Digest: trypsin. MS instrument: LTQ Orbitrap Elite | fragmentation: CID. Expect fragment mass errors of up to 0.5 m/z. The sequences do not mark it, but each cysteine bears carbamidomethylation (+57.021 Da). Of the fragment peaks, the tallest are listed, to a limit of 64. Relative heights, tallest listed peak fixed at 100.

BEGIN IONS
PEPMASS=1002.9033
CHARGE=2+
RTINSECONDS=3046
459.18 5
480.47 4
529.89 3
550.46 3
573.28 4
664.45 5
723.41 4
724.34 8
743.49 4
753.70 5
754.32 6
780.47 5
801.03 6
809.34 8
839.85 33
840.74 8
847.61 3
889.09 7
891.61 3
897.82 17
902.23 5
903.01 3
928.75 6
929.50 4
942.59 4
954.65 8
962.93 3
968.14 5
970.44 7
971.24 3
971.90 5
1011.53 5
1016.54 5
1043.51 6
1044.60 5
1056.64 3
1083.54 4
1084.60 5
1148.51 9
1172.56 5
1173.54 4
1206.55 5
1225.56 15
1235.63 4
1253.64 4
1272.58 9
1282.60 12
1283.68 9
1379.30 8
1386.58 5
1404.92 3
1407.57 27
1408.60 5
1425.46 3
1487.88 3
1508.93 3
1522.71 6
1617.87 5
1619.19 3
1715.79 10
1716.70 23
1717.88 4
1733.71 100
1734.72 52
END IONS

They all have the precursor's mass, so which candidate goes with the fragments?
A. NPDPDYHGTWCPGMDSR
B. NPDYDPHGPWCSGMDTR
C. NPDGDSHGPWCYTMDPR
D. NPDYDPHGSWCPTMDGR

The answer is C. Matched b and y ions stand at 2 for A, 2 for B, 12 for C and 2 for D.

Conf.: 0.99
Explained peaks:
| m/z | ion |
|---|---|
| 723.41 | b7+ |
| 780.47 | b8+ |
| 839.85 | y14++ |
| 897.82 | y15++ |
| 942.59 | y7+ |
| 1206.55 | b11-NH3+ |
| 1225.56 | y9+ |
| 1282.60 | y10+ |
| 1283.68 | y10+ M+1 |
| 1386.58 | b12+ |
| 1715.79 | b15-H2O+ |
| 1716.70 | b15-NH3+ |
| 1717.88 | b15-NH3+ M+1 |
| 1733.71 | b15+ |
| 1734.72 | b15+ M+1 |